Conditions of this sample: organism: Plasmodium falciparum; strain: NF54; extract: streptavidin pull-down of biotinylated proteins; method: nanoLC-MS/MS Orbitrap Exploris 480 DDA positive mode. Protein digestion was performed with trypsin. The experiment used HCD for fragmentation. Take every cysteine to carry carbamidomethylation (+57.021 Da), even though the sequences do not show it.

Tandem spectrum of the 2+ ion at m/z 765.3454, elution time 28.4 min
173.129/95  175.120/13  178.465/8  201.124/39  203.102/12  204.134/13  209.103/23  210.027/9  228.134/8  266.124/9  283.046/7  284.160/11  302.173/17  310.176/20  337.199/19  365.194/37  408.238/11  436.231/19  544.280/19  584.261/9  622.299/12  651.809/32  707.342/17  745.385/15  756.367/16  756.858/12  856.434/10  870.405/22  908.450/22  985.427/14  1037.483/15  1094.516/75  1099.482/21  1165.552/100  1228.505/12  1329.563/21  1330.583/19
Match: SLTENDYYSFYK
Confidence in the match: very high
Mods: none; Formula: C71H96N14O24; Explained intensity: 37%; Bond coverage: 8 of 11; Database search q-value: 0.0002
Fragment matches:
173.13: a2
201.12: b2
284.16: b3-H2O
302.17: b3
310.18: y2
544.28: y4
707.34: y5
870.41: y6
985.43: y7
1099.48: y8
1228.51: y9
1329.56: y10